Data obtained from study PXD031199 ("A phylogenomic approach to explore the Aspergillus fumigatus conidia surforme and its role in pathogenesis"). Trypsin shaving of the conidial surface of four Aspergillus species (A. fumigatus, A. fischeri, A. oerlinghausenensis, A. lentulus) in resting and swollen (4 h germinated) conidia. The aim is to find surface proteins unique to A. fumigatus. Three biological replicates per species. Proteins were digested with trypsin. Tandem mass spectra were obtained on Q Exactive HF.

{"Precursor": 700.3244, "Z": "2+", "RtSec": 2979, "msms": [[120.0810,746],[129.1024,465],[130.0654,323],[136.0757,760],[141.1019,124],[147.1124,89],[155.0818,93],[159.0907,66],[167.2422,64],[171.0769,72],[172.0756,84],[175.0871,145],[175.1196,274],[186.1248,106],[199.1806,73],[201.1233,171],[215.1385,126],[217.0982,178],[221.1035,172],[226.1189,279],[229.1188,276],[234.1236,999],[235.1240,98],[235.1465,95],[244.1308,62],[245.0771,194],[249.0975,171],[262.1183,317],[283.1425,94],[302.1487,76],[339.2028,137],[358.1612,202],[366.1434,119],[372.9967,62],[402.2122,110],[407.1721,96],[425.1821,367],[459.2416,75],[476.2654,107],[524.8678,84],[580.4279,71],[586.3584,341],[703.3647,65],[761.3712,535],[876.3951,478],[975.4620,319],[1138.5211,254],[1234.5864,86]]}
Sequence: NFYVDGNNGPFR
Estimated confidence: 0.99
Modifications: none
Matched intensity: 54%
Residues the ladder does not order: N1-F2, G6-N8, G9-F11
Peaks accounted for: 120.0810 = imm. F, 136.0757 = imm. Y, 155.0818 = internal GP, 175.1196 = y1, 234.1236 = a2, 262.1183 = b2, 302.1487 = internal GPF, 402.2122 = y3-NH3, 407.1721 = b3-H2O, 425.1821 = b3, 459.2416 = y4-NH3, 476.2654 = y4, 761.3712 = y7, 876.3951 = y8, 975.4620 = y9, 1138.5211 = y10